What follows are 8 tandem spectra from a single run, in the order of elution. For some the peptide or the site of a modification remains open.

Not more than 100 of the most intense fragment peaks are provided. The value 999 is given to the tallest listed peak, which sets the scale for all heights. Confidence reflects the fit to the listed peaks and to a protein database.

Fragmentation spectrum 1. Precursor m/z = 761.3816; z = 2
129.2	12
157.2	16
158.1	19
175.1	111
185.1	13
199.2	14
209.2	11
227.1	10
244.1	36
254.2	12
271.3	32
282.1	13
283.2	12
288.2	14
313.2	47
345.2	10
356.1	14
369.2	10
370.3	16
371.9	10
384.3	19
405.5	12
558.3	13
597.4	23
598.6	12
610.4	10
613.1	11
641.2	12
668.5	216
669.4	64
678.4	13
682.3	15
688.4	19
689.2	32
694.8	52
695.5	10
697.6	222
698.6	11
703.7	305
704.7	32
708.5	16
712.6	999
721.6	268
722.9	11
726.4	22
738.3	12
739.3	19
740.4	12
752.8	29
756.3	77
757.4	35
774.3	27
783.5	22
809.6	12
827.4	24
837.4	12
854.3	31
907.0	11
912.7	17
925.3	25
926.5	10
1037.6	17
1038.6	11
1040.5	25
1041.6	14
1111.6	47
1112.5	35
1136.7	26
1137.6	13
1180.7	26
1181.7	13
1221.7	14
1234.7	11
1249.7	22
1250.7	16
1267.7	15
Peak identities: y1 +R 175.1 | y5 597.4 | y6 +A 668.5 | y7 +D 783.5 | y9 +QE 1040.5 | y10 +A 1111.6 | b2 +RS 244.1 | b7 854.3 | b8 +A 925.3 | y2-NH3 271.3 | y11-H3PO4 1180.7 | b3-H3PO4 313.2 | b4-H3PO4 384.3 | b7-H3PO4 756.3 | b8-H3PO4 827.4 | b11-H3PO4 1136.7 | b12-H3PO4 1249.7 | precursor-H3PO4^2+ 712.6 | y6 13C 669.4 | b7-H3PO4 13C 757.4 | b8 13C 926.5 | y9 13C 1041.6 | y10 13C 1112.5 | b11-H3PO4 13C 1137.6 | y11-H3PO4 13C 1181.7 | b12-H3PO4 13C 1250.7
Proposed sequence: RSS(+79.97)AQEDAPIVIR - 0.95
Calculated mass: 1520.7348 Da
Bond coverage: 7 of 12
Species: Saccharomyces cerevisiae

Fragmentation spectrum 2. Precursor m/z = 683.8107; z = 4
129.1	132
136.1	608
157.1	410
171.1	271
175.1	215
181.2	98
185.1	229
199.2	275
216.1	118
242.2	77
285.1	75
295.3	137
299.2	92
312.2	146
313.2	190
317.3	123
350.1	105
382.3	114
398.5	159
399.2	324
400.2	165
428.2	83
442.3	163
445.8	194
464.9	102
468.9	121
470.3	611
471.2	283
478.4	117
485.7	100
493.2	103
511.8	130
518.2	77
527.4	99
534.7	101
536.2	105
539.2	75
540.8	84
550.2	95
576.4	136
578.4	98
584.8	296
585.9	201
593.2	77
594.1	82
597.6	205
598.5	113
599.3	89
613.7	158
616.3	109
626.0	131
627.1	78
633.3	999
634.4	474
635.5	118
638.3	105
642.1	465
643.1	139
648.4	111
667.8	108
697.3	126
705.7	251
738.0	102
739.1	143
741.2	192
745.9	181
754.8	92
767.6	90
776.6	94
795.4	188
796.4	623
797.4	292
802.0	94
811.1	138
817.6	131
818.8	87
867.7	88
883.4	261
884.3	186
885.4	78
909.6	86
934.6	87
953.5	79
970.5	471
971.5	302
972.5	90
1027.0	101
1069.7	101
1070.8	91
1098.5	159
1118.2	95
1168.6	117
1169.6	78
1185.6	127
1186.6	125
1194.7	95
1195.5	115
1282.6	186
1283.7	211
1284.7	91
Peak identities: y1 +R 175.1 | y2 +H 312.2 | y3 +S 399.2 | y4 +A 470.3 | y5 +Y 633.3 | y5^2+ 317.3 | y6 +Y 796.4 | y7 +S 883.4 | y8 +S 970.5 | y8^2+ 485.7 | y10 +GA 1098.5 | y11 +S 1185.6 | y11^2+ 593.2 | y12 +P 1282.6 | y12^2+ 642.1 | y18^2+ 934.6 | b2 +LA 185.1 | y5-NH3 616.3 | y8-NH3 953.5 | y22-H3PO4^2+ 1069.7 | a2 or y1-H2O 157.1 | imm. Y 136.1 | y5 13C 634.4 | y7 13C 884.3 | y8 13C 971.5
Proposed sequence: LAPTNS(+79.97)GGSGGKLDDPSGASSYYASHR - 0.45; or LAPTNSGGS(+79.97)GGKLDDPSGASSYYASHR - 0.35; or LAPT(+79.97)NSGGSGGKLDDPSGASSYYASHR - 0.15
The doubt is over which residue is modified.
Species: Saccharomyces cerevisiae

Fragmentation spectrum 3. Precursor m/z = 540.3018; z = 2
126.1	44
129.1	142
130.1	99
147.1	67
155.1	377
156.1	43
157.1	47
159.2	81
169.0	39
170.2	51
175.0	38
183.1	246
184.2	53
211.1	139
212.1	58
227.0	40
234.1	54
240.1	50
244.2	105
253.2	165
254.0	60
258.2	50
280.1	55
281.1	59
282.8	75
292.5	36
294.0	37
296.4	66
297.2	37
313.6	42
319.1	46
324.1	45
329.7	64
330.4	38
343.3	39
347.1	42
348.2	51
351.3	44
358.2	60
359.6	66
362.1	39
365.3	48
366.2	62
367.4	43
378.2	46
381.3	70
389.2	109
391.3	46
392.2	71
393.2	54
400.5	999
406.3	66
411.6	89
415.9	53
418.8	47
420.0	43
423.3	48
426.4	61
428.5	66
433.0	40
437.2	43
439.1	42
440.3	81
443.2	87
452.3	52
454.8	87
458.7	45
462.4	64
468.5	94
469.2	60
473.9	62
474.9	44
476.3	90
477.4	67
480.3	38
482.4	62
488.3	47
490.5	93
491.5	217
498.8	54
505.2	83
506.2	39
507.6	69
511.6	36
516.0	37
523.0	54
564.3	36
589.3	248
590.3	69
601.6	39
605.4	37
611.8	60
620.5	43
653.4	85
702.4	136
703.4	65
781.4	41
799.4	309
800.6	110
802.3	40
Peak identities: y1 +K 147.1 | y3 +NK 389.2 | y4 +S 476.3 | y5 +L 589.3 | y6 +L 702.4 | y7 +P 799.4 | y7^2+ 400.5 | b2 +S(+79.97)I 281.1 | b3 +P 378.2 | y1-H2O 129.1 | b2-H3PO4 183.1 | b3-H3PO4 280.1 | a2 253.2 | precursor-H3PO4^2+ 491.5 | y5 13C 590.3 | y6 13C 703.4 | y7 13C 800.6
Proposed sequence: S(+79.97)IPLLSNKK - 0.99
Calculated mass: 1078.5788 Da
Bond coverage: 6 of 8
Species: Saccharomyces cerevisiae

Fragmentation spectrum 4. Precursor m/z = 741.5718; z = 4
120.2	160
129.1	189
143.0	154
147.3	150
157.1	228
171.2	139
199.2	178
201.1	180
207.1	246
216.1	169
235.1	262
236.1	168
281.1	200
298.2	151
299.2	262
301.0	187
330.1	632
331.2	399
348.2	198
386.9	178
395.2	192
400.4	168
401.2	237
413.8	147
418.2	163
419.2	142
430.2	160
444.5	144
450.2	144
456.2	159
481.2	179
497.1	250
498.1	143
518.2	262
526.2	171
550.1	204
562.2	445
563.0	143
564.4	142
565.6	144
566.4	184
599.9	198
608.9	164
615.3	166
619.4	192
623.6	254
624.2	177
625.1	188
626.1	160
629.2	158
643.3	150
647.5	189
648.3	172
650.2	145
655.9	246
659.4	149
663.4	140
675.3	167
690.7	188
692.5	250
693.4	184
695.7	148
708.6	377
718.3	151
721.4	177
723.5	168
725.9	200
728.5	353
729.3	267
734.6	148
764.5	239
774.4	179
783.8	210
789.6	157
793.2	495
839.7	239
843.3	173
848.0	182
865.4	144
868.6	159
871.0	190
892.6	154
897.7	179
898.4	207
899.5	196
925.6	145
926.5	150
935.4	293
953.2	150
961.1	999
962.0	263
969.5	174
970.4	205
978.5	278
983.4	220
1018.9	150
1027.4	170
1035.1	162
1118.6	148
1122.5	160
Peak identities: y1 +K 147.3 | y8 898.4 | y10 +SH 1122.5 | y10^2+ 562.2 | y13^2+ +AFD 728.5 | y14^2+ +E 793.2 | b2 +FS 235.1 | b3 +I 348.2 | b3-H2O 330.1 | a2 207.1
Proposed sequence: FSIIAGGS(+79.97)PSSS(+79.97)QEAFDSHGNTEHGRK - 0.35; or FSIIAGGS(+79.97)PSS(+79.97)SQEAFDSHGNTEHGRK - 0.30; or FSIIAGGS(+79.97)PS(+79.97)SSQEAFDSHGNTEHGRK - 0.20
The doubt is over which residue is modified.
Species: Saccharomyces cerevisiae

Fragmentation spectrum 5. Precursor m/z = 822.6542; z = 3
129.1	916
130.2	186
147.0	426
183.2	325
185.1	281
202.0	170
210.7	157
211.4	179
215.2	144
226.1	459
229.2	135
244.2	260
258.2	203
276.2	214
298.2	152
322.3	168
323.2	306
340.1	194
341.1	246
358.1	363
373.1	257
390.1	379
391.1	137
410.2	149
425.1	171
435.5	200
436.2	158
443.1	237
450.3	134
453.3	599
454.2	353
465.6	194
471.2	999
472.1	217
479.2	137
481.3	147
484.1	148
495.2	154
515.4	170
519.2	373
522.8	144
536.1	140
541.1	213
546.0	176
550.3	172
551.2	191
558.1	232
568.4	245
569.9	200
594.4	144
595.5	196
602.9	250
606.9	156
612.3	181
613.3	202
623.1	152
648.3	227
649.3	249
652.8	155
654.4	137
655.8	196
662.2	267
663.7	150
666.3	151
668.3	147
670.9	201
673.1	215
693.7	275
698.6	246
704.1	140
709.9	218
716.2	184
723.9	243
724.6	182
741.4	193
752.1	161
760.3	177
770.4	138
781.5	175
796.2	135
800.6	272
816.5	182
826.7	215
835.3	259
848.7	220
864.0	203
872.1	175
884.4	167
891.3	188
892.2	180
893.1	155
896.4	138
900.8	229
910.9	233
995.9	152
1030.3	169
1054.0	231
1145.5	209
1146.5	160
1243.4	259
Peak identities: y1 +K 147.0 | y2 +E 276.2 | y3 +N 390.1 | y4 +E 519.2 | y5 +E 648.3 | b3 +DNK 358.1 | b4 +L 471.2 | y1-H2O 129.1 | b3-H2O 340.1 | b14-H3PO4^2+ 796.2 | a2 202.0 | b6^2+ or b3-NH3 341.1 | y15-H3PO4^2+ or b15-H2O^2+ 900.8 | y3 13C 391.1 | b4 13C 472.1
Proposed sequence: DNKLPLS(+79.97)NENDSS(+79.97)DEEENEK - 0.45; or DNKLPLS(+79.97)NENDS(+79.97)SDEEENEK - 0.40; or DNKLPLSNENDS(+79.97)S(+79.97)DEEENEK - 0.15
The doubt is over which residue is modified.
Species: Saccharomyces cerevisiae

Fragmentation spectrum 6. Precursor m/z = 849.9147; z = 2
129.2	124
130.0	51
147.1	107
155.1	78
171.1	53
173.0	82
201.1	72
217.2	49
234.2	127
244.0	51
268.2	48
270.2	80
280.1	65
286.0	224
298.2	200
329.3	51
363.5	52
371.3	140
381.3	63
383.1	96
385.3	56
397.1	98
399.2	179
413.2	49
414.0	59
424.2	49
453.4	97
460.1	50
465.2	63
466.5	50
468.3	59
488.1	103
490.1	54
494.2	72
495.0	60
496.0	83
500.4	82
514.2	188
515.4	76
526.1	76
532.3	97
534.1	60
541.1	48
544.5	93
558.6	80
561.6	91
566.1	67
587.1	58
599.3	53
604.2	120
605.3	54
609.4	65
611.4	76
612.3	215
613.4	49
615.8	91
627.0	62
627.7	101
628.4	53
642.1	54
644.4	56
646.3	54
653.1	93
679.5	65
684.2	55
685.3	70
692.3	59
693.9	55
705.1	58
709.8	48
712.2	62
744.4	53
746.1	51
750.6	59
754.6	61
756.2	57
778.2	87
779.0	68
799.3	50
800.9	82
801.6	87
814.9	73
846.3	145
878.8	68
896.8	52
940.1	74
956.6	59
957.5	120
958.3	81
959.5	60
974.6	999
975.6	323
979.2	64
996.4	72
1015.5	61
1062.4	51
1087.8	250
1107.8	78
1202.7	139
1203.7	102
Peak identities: y1 +K 147.1 | y2 +S 234.2 | y4 +PY 494.2 | y8 974.6 | y8^2+ 488.1 | y9 +I 1087.8 | y9^2+ 544.5 | y10 +D 1202.7 | b5 612.3 | y1-H2O 129.2 | y8-H2O 956.6 | b3-H3PO4 286.0 | b4-H3PO4 399.2 | b5-H3PO4 514.2 | precursor-H3PO4^2+ 800.9 | b5-H3PO4 13C 515.4 | b5 13C 613.4 | y8 13C 975.6 | y10 13C 1203.7
Proposed sequence: TDS(+79.97)IDIPVRQPYSK - 0.85; or T(+79.97)DSIDIPVRQPYSK - 0.10
The doubt is over which residue is modified.
Calculated mass: 1697.8026 Da
Bond coverage: 6 of 13
Species: Saccharomyces cerevisiae

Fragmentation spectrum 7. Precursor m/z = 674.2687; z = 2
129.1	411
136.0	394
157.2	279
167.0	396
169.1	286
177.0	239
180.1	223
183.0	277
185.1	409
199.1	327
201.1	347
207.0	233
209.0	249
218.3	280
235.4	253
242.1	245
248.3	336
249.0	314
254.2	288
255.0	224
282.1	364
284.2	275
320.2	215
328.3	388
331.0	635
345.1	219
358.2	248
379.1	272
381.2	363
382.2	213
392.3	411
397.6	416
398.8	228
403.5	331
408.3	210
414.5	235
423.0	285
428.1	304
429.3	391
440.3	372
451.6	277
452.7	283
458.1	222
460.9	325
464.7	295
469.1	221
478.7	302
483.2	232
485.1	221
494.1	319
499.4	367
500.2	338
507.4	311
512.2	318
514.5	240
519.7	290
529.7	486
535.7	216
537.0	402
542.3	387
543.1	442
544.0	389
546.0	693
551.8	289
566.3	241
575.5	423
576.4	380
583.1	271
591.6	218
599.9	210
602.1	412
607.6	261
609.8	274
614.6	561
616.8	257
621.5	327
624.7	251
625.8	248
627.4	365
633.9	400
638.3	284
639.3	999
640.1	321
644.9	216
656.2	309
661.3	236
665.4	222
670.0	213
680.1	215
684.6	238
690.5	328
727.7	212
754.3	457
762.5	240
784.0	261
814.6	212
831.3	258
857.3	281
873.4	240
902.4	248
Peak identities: y2 +TK 248.3 | y4 +FM(+15.99) 542.3 | y5 +P 639.3 | y5^2+ 320.2 | y6 +D 754.3 | y1-H2O 129.1 | b3-H3PO4 284.2 | b4-H3PO4 381.2 | precursor-H2O^2+ 665.4
Proposed sequence: VDS(+79.97)PDDPFM(+15.99)TK - 0.90
Calculated mass: 1346.5102 Da
Bond coverage: 4 of 10
Species: Saccharomyces cerevisiae

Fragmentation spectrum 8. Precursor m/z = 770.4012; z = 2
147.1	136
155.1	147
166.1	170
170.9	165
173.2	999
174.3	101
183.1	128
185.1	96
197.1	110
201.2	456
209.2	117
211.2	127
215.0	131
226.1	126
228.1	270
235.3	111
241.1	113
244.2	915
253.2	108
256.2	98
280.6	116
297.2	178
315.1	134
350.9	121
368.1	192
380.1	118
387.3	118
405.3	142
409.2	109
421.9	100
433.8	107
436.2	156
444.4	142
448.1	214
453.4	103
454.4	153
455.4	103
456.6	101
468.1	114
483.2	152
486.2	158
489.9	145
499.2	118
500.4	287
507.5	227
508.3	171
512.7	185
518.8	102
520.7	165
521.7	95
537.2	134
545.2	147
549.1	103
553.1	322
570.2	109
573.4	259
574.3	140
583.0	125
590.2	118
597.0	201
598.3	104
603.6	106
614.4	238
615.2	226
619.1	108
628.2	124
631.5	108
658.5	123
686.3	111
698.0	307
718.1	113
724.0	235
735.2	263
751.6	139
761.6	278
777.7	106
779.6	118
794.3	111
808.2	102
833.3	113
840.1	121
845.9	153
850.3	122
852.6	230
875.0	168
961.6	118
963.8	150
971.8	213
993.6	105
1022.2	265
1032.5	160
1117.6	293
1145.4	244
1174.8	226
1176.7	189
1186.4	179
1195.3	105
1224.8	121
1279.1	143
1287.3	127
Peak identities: y1 +K 147.1 | y2 +P 244.2 | y4 +SI 444.4 | y6 +GL 614.4 | y9 +PLF 971.8 | b2 +SL 201.2 | b3 +N 315.1 | b2-H2O 183.1 | b3-H2O 297.2 | a2 173.2
Proposed sequence: SLNSS(+79.97)PLFGLSIPK - 0.85; or SLNS(+79.97)SPLFGLSIPK - 0.10
The doubt is over which residue is modified.
Calculated mass: 1538.7746 Da
Bond coverage: 7 of 13
Species: Saccharomyces cerevisiae

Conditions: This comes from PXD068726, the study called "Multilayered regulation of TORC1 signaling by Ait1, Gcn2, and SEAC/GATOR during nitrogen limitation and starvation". Organism of origin: Saccharomyces cerevisiae. Proteins reduced/alkylated (TCEP, iodoacetamide), digested with LysC then trypsin, C18 desalted, phosphopeptides enriched with Ti(IV)-IMAC (flow-through kept for total protein); label-free LC-MS/MS on Orbitrap Fusion Lumos. Protease: trypsin. The mass spectrometer was Orbitrap Fusion Lumos. Expect fragment mass errors of up to 0.5 m/z.